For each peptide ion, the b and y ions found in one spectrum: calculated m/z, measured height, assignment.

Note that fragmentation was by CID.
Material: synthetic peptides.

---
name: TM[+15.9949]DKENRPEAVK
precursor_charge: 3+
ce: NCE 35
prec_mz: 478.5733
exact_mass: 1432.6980
productMz: [147.113, 246.181, 249.090, 311.131, 317.218, 364.117, 407.233, 446.203, 446.261, 471.754, 492.212, 494.729, 535.801, 543.314, 559.251, 593.315, 594.769, 621.255, 644.304, 699.415, 735.298, 813.458, 891.399, 942.500, 1188.531]
RelativeIntensity: [10, 2, 16, 2, 14, 15, 100, 15, 15, 21, 7, 3, 32, 10, 9, 55, 15, 32, 81, 2, 1, 1, 2, 1, 1]
ann: ["y1", "y2", "b2", "b5^2", "y3", "b3", "y7^2", "b7^2", "y4", "y8^2", "b4", "b8^2", "y9^2", "y5", "b9^2", "y10^2", "b10^2", "b5", "b11^2", "y6", "b6", "y7", "b7", "y8", "b10"]

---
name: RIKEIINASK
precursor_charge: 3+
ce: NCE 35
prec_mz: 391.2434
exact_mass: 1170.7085
productMz: [147.113, 153.095, 210.116, 234.145, 264.169, 266.658, 270.192, 305.182, 320.711, 323.200, 377.253, 398.287, 419.225, 434.274, 451.769, 469.793, 508.311, 513.309, 527.330, 532.309, 640.414, 645.393, 753.498, 774.436, 867.541, 902.531, 1015.615]
RelativeIntensity: [12, 1, 1, 15, 27, 10, 22, 18, 63, 12, 30, 48, 100, 10, 7, 12, 1, 21, 31, 100, 20, 28, 4, 6, 1, 1, 1]
ann: ["y1", "y3^2", "y4^2", "y2", "b4^2", "y5^2", "b2", "y3", "b5^2", "y6^2", "b6^2", "b3", "y4", "b7^2", "y8^2", "b8^2", "y9^2", "b9^2", "b4", "y5", "b5", "y6", "b6", "y7", "b7", "y8", "y9"]

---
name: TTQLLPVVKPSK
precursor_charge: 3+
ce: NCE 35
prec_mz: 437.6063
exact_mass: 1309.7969
productMz: [147.113, 166.102, 203.103, 230.150, 234.145, 279.684, 329.218, 331.161, 331.198, 377.745, 434.287, 444.245, 459.293, 490.811, 490.829, 539.337, 554.858, 557.329, 558.361, 582.853, 605.382, 654.382, 657.429, 753.451, 754.482, 852.519, 867.566, 980.614, 980.650]
RelativeIntensity: [1, 1, 14, 1, 1, 1, 1, 2, 2, 11, 1, 1, 1, 25, 25, 1, 100, 2, 2, 1, 3, 1, 1, 1, 2, 1, 1, 1, 1]
ann: ["y1", "y3^2", "b2", "y4^2", "y2", "y5^2", "y6^2", "b3", "y3", "y7^2", "y8^2", "b4", "y4", "b9^2", "y9^2", "b10^2", "y10^2", "b5", "y5", "b11^2", "y11^2", "b6", "y6", "b7", "y7", "b8", "y8", "b9", "y9"]

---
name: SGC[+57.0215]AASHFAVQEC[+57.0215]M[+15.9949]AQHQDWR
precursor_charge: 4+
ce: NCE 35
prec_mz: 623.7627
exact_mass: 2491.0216
productMz: [175.119, 181.103, 290.472, 305.091, 314.151, 336.132, 361.198, 363.163, 371.175, 376.129, 435.204, 445.185, 447.166, 459.521, 470.723, 476.225, 494.719, 502.207, 534.198, 535.230, 544.241, 558.748, 558.909, 653.618, 671.257, 688.777, 703.285, 706.307, 711.284, 729.986, 741.343, 752.806, 773.311, 776.802, 783.330, 802.337, 802.341, 818.325, 869.401, 876.350, 889.362, 911.393, 940.438, 944.880, 988.431, 1023.439, 1066.423, 1087.474, 1094.476, 1116.489, 1245.532]
RelativeIntensity: [1, 1, 1, 8, 1, 1, 30, 1, 2, 3, 1, 15, 4, 3, 2, 1, 21, 15, 1, 15, 3, 20, 20, 5, 3, 38, 1, 23, 14, 100, 2, 56, 2, 2, 36, 37, 37, 3, 1, 1, 16, 3, 1, 1, 9, 1, 1, 1, 1, 2, 1]
ann: ["y1", "y2^2", "y6^3", "b3", "y7^3", "b7^2", "y2", "y8^3", "y5^2", "b4", "y6^2", "b9^2", "b5", "y10^3", "y7^2", "y3", "b10^2", "y11^3", "b6", "y12^3", "y8^2", "b11^2", "y13^3", "y15^3", "b7", "y10^2", "b13^2", "y17^3", "b19^3", "y18^3", "y5", "y11^2", "b20^3", "b14^2", "y19^3", "y20^3", "y12^2", "b8", "y6", "b16^2", "b9", "y14^2", "y7", "b17^2", "b10", "y16^2", "b19^2", "y8", "y18^2", "b11", "b12"]

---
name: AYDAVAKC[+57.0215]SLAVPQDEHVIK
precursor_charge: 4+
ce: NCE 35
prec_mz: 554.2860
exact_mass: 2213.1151
productMz: [166.113, 180.136, 209.127, 235.108, 247.469, 260.197, 290.156, 313.187, 322.507, 350.135, 359.265, 360.190, 379.208, 416.903, 421.172, 440.205, 483.256, 483.721, 496.324, 499.257, 520.240, 532.790, 540.263, 565.635, 568.309, 575.782, 591.277, 598.657, 619.293, 622.336, 624.851, 625.316, 625.367, 652.316, 660.679, 673.842, 715.033, 719.372, 737.872, 740.394, 748.382, 795.385, 812.430, 859.906, 868.452, 879.403, 897.483, 928.436, 965.505, 966.435, 977.970, 990.515, 1064.573, 1079.519, 1150.556, 1248.695, 1249.625, 1335.727, 1346.677]
RelativeIntensity: [1, 1, 1, 7, 1, 2, 1, 2, 3, 5, 2, 1, 2, 2, 5, 8, 63, 63, 11, 5, 9, 23, 20, 9, 41, 9, 3, 9, 5, 13, 6, 12, 12, 3, 100, 3, 8, 2, 10, 5, 4, 2, 1, 1, 1, 2, 1, 1, 5, 4, 1, 1, 1, 1, 1, 1, 1, 1, 1]
ann: ["y4^3", "y3^2", "y5^3", "b2", "y6^3", "y2", "y7^3", "y5^2", "y8^3", "b3", "y3", "b7^2", "y10^3", "y11^3", "b4", "b8^2", "y8^2", "b9^2", "y4", "y13^3", "b5", "y9^2", "b10^2", "y15^3", "y10^2", "b11^2", "b6", "y16^3", "b17^3", "y17^3", "y11^2", "b12^2", "y5", "b18^3", "y18^3", "b13^2", "y19^3", "b7", "b14^2", "y6", "y13^2", "b15^2", "y14^2", "b16^2", "y7", "b8", "y16^2", "b17^2", "y8", "b9", "b18^2", "y18^2", "y9", "b10", "b11", "y11", "b12", "y12", "b13"]

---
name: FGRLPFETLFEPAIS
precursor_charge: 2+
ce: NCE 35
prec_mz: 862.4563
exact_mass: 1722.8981
productMz: [290.171, 361.198, 387.224, 424.227, 474.282, 474.751, 516.266, 531.293, 571.335, 604.827, 663.335, 717.874, 718.404, 753.393, 760.411, 776.419, 788.922, 809.935, 847.446, 877.467, 948.494, 1006.509, 1061.578, 1153.578, 1208.646, 1250.630, 1337.689, 1363.714, 1434.742, 1505.779, 1519.816, 1576.837, 1618.863]
RelativeIntensity: [1, 2, 20, 1, 3, 3, 4, 1, 1, 1, 5, 2, 6, 25, 1, 2, 1, 100, 4, 1, 5, 1, 13, 1, 21, 3, 64, 1, 1, 3, 1, 1, 1]
ann: ["y3", "b3", "y4", "b7^2", "b4", "b8^2", "y5", "b9^2", "b5", "b10^2", "y6", "b12^2", "b6", "b13^2", "y13^2", "y7", "y14^2", "b14^2", "b7", "y8", "b8", "y9", "b9", "y10", "b10", "y11", "b11", "y12", "b12", "b13", "y13", "y14", "b14"]

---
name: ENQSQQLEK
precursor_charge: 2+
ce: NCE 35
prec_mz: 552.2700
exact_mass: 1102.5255
productMz: [244.093, 259.153, 276.155, 323.182, 366.698, 372.151, 389.239, 430.727, 459.183, 487.749, 517.298, 587.242, 645.357, 715.301, 732.389, 828.385, 860.447, 957.427, 974.490]
RelativeIntensity: [6, 3, 37, 1, 1, 6, 36, 19, 5, 10, 100, 7, 34, 12, 63, 6, 17, 19, 2]
ann: ["b2", "y4^2", "y2", "y5^2", "y6^2", "b3", "y3", "y7^2", "b4", "y8^2", "y4", "b5", "y5", "b6", "y6", "b7", "y7", "b8", "y8"]

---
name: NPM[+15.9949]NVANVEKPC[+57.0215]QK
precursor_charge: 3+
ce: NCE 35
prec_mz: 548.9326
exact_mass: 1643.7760
productMz: [212.103, 218.105, 266.631, 275.171, 330.679, 359.138, 395.200, 435.202, 444.734, 473.181, 501.755, 532.255, 537.274, 557.271, 572.250, 586.808, 605.798, 643.830, 660.350, 685.813, 717.347, 749.842, 757.330, 765.874, 789.392, 856.398, 888.461, 985.441, 1002.504, 1073.541, 1172.609, 1286.652]
RelativeIntensity: [2, 1, 1, 1, 3, 2, 1, 1, 3, 4, 6, 17, 100, 1, 2, 6, 2, 29, 2, 5, 15, 4, 4, 3, 5, 2, 1, 1, 1, 1, 1, 1]
ann: ["b2", "y3^2", "y4^2", "y2", "y5^2", "b3", "y6^2", "y3", "y7^2", "b4", "y8^2", "y4", "y9^2", "b10^2", "b5", "y10^2", "b11^2", "y11^2", "y5", "b12^2", "y12^2", "b13^2", "b7", "y13^2", "y6", "b8", "y7", "b9", "y8", "y9", "y10", "y11"]

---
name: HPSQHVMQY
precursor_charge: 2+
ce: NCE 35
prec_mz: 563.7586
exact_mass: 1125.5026
productMz: [182.081, 235.119, 294.138, 310.140, 322.151, 339.157, 343.672, 403.187, 409.192, 441.180, 446.703, 450.210, 473.222, 495.229, 540.249, 587.268, 677.308, 686.337, 805.366, 817.377, 892.398, 945.436, 989.451]
RelativeIntensity: [1, 18, 3, 12, 1, 1, 10, 1, 11, 15, 1, 7, 100, 27, 5, 8, 3, 27, 1, 26, 13, 1, 11]
ann: ["y1", "b2", "b5^2", "y2", "b3", "y5^2", "b6^2", "y6^2", "b7^2", "y3", "y7^2", "b4", "b8^2", "y8^2", "y4", "b5", "y5", "b6", "y6", "b7", "y7", "b8", "y8"]

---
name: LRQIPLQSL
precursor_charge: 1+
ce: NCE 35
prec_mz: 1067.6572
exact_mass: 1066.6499
productMz: [347.193, 398.251, 460.277, 511.335, 557.329, 608.388, 670.413, 721.472, 798.472, 849.531, 936.562, 954.573]
RelativeIntensity: [2, 7, 1, 10, 34, 1, 4, 3, 1, 10, 10, 100]
ann: ["y3", "b3", "y4", "b4", "y5", "b5", "y6", "b6", "y7", "b7", "b8", "y8"]

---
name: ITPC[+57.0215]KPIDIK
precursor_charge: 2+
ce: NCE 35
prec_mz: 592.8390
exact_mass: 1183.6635
productMz: [215.139, 260.197, 293.184, 312.192, 349.189, 357.231, 375.224, 405.731, 437.247, 463.244, 472.222, 485.773, 536.297, 585.361, 600.317, 697.370, 713.456, 810.454, 873.486, 925.481, 970.539, 1038.565, 1071.587]
RelativeIntensity: [2, 16, 1, 1, 1, 1, 1, 1, 1, 1, 1, 100, 6, 2, 1, 1, 2, 1, 1, 13, 13, 1, 1]
ann: ["b2", "y2", "y5^2", "b3", "b6^2", "y6^2", "y3", "b7^2", "y7^2", "b8^2", "b4", "y8^2", "y9^2", "y5", "b5", "b6", "y6", "b7", "y7", "b8", "y8", "b9", "y9"]

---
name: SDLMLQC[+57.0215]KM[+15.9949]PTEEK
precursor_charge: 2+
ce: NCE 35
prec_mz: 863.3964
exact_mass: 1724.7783
productMz: [276.155, 316.150, 405.198, 447.191, 506.246, 519.733, 560.275, 562.251, 583.763, 603.298, 610.777, 640.305, 661.301, 688.333, 705.825, 725.822, 750.334, 762.367, 790.344, 819.880, 848.364, 878.429, 976.459, 1038.459, 1123.495, 1166.518, 1220.547, 1279.602, 1321.595, 1410.643, 1450.637, 1523.727, 1579.680]
RelativeIntensity: [6, 12, 3, 11, 3, 1, 13, 1, 3, 54, 1, 11, 3, 8, 15, 1, 25, 100, 4, 7, 13, 9, 13, 31, 30, 21, 1, 14, 6, 3, 14, 1, 6]
ann: ["y2", "b3", "y3", "b4", "y4", "y8^2", "b5", "b9^2", "y9^2", "y5", "b10^2", "y10^2", "b11^2", "b6", "y11^2", "b12^2", "y6", "y12^2", "b13^2", "y13^2", "b7", "y7", "b8", "y8", "b9", "y9", "b10", "y10", "b11", "y11", "b12", "y12", "b13"]

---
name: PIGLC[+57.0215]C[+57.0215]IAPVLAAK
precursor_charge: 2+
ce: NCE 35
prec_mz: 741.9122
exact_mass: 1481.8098
productMz: [211.144, 218.150, 268.166, 289.187, 381.250, 391.760, 402.271, 501.340, 541.280, 551.791, 598.392, 608.333, 636.844, 669.429, 693.386, 701.311, 782.513, 814.395, 885.432, 942.544, 982.485, 1081.553, 1102.575, 1194.637, 1215.659, 1265.674, 1272.680, 1336.712, 1385.764]
RelativeIntensity: [3, 2, 22, 11, 22, 1, 14, 8, 32, 21, 80, 2, 7, 90, 25, 14, 38, 30, 54, 73, 4, 27, 100, 21, 12, 21, 70, 16, 1]
ann: ["b2", "y2", "b3", "y3", "b4", "y8^2", "y4", "y5", "b5", "y10^2", "y6", "y11^2", "y12^2", "y7", "y13^2", "b6", "y8", "b7", "b8", "y9", "b9", "b10", "y10", "b11", "y11", "b12", "y12", "b13", "y13"]

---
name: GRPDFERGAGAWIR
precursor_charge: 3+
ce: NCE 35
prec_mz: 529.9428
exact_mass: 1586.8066
productMz: [156.095, 175.119, 213.608, 214.130, 237.645, 273.163, 287.143, 288.203, 301.674, 311.183, 337.193, 351.664, 426.210, 458.225, 474.282, 508.275, 522.255, 545.319, 573.278, 602.341, 639.323, 650.813, 673.378, 687.849, 702.321, 707.355, 730.399, 765.900, 858.422, 886.501, 915.443, 986.480, 1015.543, 1043.502, 1114.539, 1162.612, 1277.639, 1300.618]
RelativeIntensity: [1, 14, 3, 14, 1, 2, 1, 4, 1, 1, 1, 2, 82, 3, 9, 5, 2, 6, 14, 22, 13, 46, 9, 100, 21, 25, 33, 1, 1, 1, 1, 1, 1, 1, 1, 1, 1, 1]
ann: ["b3^2", "y1", "b4^2", "b2", "y3^2", "y4^2", "b5^2", "y2", "y5^2", "b3", "y6^2", "b6^2", "b4", "b8^2", "y3", "y9^2", "b10^2", "y4", "b5", "y5", "y11^2", "b12^2", "y6", "y12^2", "b6", "b13^2", "y7", "y13^2", "b7", "y8", "b8", "b9", "y9", "b10", "b11", "y10", "y11", "b12"]